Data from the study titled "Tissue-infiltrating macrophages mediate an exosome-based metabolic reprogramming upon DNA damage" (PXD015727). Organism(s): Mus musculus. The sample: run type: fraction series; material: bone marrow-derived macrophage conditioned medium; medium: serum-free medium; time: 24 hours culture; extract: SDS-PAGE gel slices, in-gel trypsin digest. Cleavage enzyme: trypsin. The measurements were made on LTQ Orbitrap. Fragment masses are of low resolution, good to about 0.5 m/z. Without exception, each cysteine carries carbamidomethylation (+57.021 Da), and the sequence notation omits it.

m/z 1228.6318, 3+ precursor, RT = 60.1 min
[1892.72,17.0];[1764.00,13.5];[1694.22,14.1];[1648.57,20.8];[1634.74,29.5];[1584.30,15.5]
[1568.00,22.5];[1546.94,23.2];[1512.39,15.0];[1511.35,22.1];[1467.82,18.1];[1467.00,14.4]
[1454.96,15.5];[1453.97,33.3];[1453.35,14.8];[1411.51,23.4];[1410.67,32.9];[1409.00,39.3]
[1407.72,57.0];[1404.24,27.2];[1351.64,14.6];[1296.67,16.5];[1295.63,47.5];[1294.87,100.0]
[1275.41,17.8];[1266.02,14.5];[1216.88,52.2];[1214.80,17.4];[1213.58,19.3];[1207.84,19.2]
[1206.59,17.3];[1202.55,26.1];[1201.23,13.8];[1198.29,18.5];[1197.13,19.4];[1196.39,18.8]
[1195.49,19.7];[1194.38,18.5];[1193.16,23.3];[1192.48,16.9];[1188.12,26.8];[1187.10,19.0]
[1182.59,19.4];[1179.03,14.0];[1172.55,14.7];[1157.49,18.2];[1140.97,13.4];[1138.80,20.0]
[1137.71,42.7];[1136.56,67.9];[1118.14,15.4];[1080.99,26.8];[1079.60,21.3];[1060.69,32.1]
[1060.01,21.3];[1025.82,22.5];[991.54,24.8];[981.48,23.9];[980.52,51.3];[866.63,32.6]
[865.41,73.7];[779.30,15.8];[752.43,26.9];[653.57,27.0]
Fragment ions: y5 at 653.57, y6 +V at 752.43, y7 +L at 865.41, y8 +D at 980.52, y9 +V at 1079.60, y10 +G at 1136.56, y12 +AS at 1294.87, y13 +L at 1407.72, y15 +NL at 1634.74, y16 +E at 1764.00, y19++ +KVQ at 1060.01, y25++ at 1404.24, y26++ +V at 1453.35, b7 at 779.30, b9 +VL at 991.54, b21++ at 1195.49, b26++ at 1410.67, b27++ +L at 1467.00, b30++ +VTY at 1648.57, y11-NH3 at 1206.59, y8 isotope at 981.48, y10 isotope at 1137.71
Call: VAQYMADVLEDSKDKVQENLLASGVDLVTYITR
Chance of being right: 99%
Modified residues: none; Bond coverage: 15 of 32; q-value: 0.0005; Residues whose order the peaks leave open: V1-D7, E10-D14, K15-Q17, N19-L20, A22-S23, T29-Y30, I31-R33